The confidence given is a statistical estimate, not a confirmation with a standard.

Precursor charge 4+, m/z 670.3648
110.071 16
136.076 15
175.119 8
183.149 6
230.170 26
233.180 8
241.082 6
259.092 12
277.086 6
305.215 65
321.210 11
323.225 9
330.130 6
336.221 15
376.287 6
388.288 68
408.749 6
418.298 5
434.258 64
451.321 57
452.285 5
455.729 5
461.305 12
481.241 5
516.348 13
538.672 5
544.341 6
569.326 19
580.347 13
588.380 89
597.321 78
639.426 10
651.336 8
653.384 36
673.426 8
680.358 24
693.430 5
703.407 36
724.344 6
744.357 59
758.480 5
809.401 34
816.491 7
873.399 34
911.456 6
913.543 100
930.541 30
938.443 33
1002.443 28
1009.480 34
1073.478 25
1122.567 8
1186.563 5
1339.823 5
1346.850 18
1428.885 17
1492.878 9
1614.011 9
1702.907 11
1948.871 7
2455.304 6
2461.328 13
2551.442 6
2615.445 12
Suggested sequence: [+304.2071]-EYM[+15.9949]EEAIM[+15.9949]K[+304.2071]PLDHK[+304.2071] (confidence 0.99)
Mods: a TMTpro tag on the N-terminus, oxidation on M3, oxidation on M8, a TMTpro tag on K9 and a TMTpro tag on K14; Elemental formula: C100[13C]21H195N21[15N]6O35S2; Calculated monoisotopic mass: 2677.4277 Da; Precursor error: +0.9 ppm; Share of listed intensity explained: 70%; Backbone bonds with an ion: 13 of 13; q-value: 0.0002; Order taken from the database: none
Interpreted peaks: 913.543 is y5, 588.380 is y2, 597.321 is b2, 305.215 is tag ion, 434.258 is b1, 744.357 is b3, 451.321 is y1, 703.407 is y3, 1009.480 is b6-CH4SO, 873.399 is b4, 809.401 is b4-CH4SO, 938.443 is b5-CH4SO, 1002.443 is b5, 1073.478 is b6, 680.358 is b3-CH4SO, 569.326 is a2, 1428.885 is y7-CH4SO, 110.071 is imm. H, 136.076 is imm. Y, 580.347 is M[+15.9949]K[+304.2071] internal, 259.092 is EE internal, 1492.878 is y7, 1122.567 is b7-CH4SO, 673.426 is y6++, 816.491 is y4, 330.130 is EEA internal, 408.749 is y4++, 277.086 is M[+15.9949]E internal, 241.082 is EE-H2O internal, 1186.563 is b7, 758.480 is K[+304.2071]PLD internal, 693.430 is IM[+15.9949]K[+304.2071] internal

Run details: Organism: Mus musculus. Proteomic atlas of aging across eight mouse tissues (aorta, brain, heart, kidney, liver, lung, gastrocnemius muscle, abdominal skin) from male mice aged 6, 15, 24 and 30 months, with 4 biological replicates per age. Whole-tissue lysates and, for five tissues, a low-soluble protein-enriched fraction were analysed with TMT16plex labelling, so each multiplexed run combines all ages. Experimental condition: strain: C57BL/6J; genotype: wild type; mixed in run: ages 6, 15, 24 and 30 months. Digestion enzyme: trypsin. Run on Orbitrap Fusion Lumos.